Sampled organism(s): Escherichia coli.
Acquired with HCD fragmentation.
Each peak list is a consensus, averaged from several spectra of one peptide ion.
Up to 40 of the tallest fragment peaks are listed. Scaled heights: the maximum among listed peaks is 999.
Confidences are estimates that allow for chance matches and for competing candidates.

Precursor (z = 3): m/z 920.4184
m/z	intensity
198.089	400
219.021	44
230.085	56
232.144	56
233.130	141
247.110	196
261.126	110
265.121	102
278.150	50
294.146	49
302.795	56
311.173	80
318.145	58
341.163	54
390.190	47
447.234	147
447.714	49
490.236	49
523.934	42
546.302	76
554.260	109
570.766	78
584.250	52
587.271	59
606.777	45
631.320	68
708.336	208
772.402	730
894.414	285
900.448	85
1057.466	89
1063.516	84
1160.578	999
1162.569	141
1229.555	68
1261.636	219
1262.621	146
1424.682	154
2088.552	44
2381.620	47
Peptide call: NMLENPGW[Carboxymethyl]YTAYTPYQPEVSQGR - fairly confident, 90%
Formula: C123H175N31O40S
Theoretical neutral mass: 2758.2333 Da
Share of listed intensity explained: 62%
Bond coverage: 9 of 22
From protein: Glycine dehydrogenase (decarboxylating) (gcvP, P33195)
Position in protein: 101-123
Species: Escherichia coli
Residues the ladder does not order: N1-A11, P17-E18, S20-Q21, G22-R23
Annotation: {"232.144": "y2 +GR", "447.234": "y4 +SQ", "546.302": "y5 +V", "772.402": "y7 +PE", "900.448": "y8 +Q", "1063.516": "y9 +Y", "1160.578": "y10 +P", "1261.636": "y11 +T", "631.320": "y11++", "1424.682": "y12 +Y", "341.163": "b3-H2O", "584.250": "b5-H2O", "233.130": "int. PY-CO", "247.110": "int. YT-H2O", "261.126": "int. PY", "265.121": "int. YT", "490.236": "int. TPYQ", "1262.621": "y11 M+1"}